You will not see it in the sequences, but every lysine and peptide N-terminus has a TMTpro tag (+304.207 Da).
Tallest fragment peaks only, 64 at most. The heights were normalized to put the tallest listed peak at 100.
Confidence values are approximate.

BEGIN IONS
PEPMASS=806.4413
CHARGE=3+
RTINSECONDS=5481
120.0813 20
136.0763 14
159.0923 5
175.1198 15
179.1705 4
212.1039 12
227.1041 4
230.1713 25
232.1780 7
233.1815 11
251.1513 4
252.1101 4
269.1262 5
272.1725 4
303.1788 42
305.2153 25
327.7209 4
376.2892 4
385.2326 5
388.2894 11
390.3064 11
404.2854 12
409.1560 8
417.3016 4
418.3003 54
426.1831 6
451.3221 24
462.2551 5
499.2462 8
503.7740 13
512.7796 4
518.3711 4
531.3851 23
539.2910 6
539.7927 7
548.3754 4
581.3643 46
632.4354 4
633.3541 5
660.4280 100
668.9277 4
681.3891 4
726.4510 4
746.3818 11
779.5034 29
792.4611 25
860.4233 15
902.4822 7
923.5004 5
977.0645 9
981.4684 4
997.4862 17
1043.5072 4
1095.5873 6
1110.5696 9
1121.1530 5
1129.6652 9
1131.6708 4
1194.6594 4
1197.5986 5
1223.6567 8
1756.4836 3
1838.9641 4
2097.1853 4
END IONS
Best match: LYPNMTAVLLHNSQLDQR, probability 99%
Modifications: only the fixed ones
Chemical formula: C100[13C]7H174N28[15N]2O31S
Theoretical neutral mass: 2416.2858 Da
Explained intensity: 41%
Bond coverage: 12 of 17
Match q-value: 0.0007
Protein: Polyribonucleotide nucleotidyltransferase 1, mitochondrial (Pnpt1, Q8K1R3)
Protein's organism: Mus musculus
Order not fixed by the main ion series: P3-N4, T6-A7, S13-D16
What each peak is:
y1 +R	175.1198
y2 +Q	303.1788
y6	746.3818
y7 +N	860.4233
y8 +H	997.4862
y8 2+	499.2462
y9 +L	1110.5696
y10 +L	1223.6567
b1 +L	418.3003
b2 +Y	581.3643
b4 +PN	792.4611
b5 +M	923.5004
b7 +TA	1095.5873
b8 +V	1194.6594
a1	390.3064
imm. Y	136.0763
tag ion	305.2153

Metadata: Taxonomy: Mus musculus. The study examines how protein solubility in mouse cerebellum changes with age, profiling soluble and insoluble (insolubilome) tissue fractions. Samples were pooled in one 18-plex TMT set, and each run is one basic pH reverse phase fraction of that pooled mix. The sample: run type: fraction series; material: cerebellum; fraction: 30. Protease: trypsin. Instrument and fragmentation method: Orbitrap Exploris 480, HCD.